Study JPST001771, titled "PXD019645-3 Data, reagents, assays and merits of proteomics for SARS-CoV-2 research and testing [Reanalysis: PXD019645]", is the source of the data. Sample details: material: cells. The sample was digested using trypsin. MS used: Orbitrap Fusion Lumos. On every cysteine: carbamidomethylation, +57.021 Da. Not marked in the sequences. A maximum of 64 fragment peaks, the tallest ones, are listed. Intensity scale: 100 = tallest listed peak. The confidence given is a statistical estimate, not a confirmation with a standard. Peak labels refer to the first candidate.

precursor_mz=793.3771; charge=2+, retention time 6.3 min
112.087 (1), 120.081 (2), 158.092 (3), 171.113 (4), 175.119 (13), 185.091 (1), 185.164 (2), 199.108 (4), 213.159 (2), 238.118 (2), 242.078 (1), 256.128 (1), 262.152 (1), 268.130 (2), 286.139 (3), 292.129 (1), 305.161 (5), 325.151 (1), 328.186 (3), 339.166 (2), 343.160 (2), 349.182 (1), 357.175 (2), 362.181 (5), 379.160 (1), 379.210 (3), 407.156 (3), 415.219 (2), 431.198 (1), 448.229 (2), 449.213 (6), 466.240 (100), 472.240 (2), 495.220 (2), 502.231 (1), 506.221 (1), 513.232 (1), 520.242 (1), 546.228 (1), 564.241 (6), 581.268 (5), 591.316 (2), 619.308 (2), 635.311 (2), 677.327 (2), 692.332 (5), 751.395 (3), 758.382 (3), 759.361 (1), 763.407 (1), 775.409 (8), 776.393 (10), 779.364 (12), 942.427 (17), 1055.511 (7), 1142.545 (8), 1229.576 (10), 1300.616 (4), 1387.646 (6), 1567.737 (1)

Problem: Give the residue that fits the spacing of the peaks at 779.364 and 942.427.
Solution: The peaks are 163.063 apart, matching tyrosine (Y) with residue mass 163.063.

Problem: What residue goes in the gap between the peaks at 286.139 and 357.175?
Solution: The separation is 71.036, consistent with alanine (A) at residue mass 71.037.

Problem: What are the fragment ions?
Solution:
m/z 175.119: y1 +R
m/z 262.152: y2 +S
m/z 349.182: y3 +S
m/z 635.311: y6 +SAQ
m/z 692.332: y7 +G
m/z 779.364: y8 +S
m/z 942.427: y9 +Y
m/z 1055.511: y10 +L
m/z 1142.545: y11 +S
m/z 1229.576: y12 +S
m/z 1300.616: y13 +A
m/z 1387.646: y14 +S
m/z 199.108: b2 +TP
m/z 286.139: b3 +S
m/z 357.175: b4 +A
m/z 158.092: y1-NH3
m/z 268.130: b3-H2O
m/z 339.166: b4-H2O
m/z 513.232: b6-H2O
m/z 171.113: a2
m/z 238.118: PSA-H2O internal
m/z 256.128: PSA internal
m/z 343.160: PSAS internal
m/z 112.087: R-NH3 immonium

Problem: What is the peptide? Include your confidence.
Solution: TPSASSLYSGSAQSSR
Confidence: 99%